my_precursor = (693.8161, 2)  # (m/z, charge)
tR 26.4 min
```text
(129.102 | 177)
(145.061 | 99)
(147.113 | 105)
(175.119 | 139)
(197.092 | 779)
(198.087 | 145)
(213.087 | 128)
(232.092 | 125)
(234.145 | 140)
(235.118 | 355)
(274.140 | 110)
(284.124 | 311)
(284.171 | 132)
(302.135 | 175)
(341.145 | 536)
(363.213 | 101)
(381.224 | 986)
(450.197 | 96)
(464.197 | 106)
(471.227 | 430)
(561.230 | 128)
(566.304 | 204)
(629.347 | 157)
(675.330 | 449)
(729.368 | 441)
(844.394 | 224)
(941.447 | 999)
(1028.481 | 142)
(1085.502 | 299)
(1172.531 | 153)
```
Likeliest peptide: [+42.0106]-TASGSPDYGQPHK - 99%
Bond coverage: 10 of 12
Taxon: Homo sapiens
Residues whose order the peaks leave open: T1-A2, G9-Q10
Assigned peaks: 941.45 is y8+; 381.22 is y3+; 197.09 is b2-H2O+; 341.15 is b4-H2O+; 729.37 is y6+; 471.23 is y8++; 235.12 is int PH; 284.12 is b3-H2O+; 1085.50 is y10+; 844.39 is y7+; 566.30 is y5+; 129.10 is y1-H2O+; 302.14 is b3+; 1172.53 is y11+; 1028.48 is y9+; 284.17 is y2+; 213.09 is int PD; 561.23 is int PDYGQ; 232.09 is int SGS; 274.14 is a3+; 147.11 is y1+; 363.21 is y3-H2O+; 145.06 is int SG

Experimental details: Material from Homo sapiens was analysed. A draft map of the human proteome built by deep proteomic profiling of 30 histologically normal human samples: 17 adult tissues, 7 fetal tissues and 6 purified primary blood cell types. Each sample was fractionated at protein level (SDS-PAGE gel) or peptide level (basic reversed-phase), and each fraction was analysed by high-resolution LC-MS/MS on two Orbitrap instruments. The sample: clinical group: histologically normal; time: adult; material: natural killer cells; extract: SDS-PAGE gel protein fractionation; method: gel fractionation, LTQ Orbitrap Elite; fraction: 14. Fragmentation used: HCD.